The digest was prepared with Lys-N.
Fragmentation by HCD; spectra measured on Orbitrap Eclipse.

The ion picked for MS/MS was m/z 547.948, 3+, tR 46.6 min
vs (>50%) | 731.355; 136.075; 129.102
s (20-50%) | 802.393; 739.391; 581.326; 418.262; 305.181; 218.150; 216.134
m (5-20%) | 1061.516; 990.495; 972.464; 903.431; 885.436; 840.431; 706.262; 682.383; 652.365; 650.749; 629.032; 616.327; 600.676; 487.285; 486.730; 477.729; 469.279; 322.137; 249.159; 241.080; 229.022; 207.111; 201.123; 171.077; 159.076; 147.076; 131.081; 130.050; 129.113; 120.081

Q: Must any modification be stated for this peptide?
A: Modifications to report: none.

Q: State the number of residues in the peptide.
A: 16 residues long.

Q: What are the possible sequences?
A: KGLSTEDATSAYISKA
Chance of being right: 99%

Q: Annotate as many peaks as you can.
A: {"internal SA-CO": 131.08, "imm Y": 136.08, "internal SA": 159.08, "y2-NH3": 201.12, "internal SK": 216.13, "y2": 218.15, "y3": 305.18, "internal SAY": 322.14, "y4": 418.26, "b5-H2O": 469.28, "b10-H2O++": 486.73, "b5": 487.29, "y5": 581.33, "b6": 616.33, "y6": 652.37, "b7": 731.36, "y7": 739.39, "b8": 802.39, "y8": 840.43, "b9-H2O": 885.44, "b9": 903.43, "b10-H2O": 972.46, "b11": 1061.52}

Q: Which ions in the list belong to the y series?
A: y2, y3, y4, y5, y6, y7 and y8.

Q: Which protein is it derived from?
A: Acyl-CoA-binding domain-containing protein 7 (ACBD7, Q8N6N7), residues 64 to 79.